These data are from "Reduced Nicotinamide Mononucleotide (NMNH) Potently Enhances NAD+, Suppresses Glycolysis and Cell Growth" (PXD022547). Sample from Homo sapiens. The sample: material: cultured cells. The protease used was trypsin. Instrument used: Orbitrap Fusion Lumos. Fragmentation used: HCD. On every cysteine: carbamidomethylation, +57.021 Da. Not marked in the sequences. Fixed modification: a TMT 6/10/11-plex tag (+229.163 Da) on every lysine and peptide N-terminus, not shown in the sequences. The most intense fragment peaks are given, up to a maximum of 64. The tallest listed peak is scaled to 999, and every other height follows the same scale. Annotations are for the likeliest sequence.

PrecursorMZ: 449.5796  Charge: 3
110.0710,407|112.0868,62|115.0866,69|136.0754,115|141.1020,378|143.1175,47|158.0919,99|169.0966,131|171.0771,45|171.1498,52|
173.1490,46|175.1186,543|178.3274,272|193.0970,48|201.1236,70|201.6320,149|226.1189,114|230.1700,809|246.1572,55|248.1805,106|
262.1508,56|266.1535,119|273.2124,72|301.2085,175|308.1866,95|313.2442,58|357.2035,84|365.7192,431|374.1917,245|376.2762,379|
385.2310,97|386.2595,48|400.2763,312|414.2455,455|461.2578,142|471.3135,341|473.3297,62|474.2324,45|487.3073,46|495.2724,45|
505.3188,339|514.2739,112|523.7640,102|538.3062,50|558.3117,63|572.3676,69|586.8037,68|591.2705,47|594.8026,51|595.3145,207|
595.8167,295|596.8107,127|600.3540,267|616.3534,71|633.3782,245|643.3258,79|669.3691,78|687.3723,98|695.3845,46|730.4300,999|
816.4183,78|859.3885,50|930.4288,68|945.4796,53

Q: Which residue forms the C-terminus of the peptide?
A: R, arginine.

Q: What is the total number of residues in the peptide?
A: Length: 10 residues.

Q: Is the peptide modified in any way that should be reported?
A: No, there is none to report.

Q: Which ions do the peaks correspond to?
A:
112.0868,imm. R-NH3
158.0919,y1-NH3
175.1186,y1
201.6320,y3^2+
230.1700,cleaved tag
266.1535,y4^2+
273.2124,a1
301.2085,b1
374.1917,y6^2+
385.2310,y3-NH3
400.2763,b2
471.3135,b3
474.2324,y8^2+
514.2739,y4-NH3
523.7640,y9^2+
586.8037,b9^2+
600.3540,b4
669.3691,b5-H2O
816.4183,b6
859.3885,y7-NH3
930.4288,y8-NH3
945.4796,b7

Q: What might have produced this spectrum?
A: AVAESEEARR
ID confidence: 99%

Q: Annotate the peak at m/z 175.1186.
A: m/z 175.1186 is identified as y1, representing the last residue (R), charge 1+.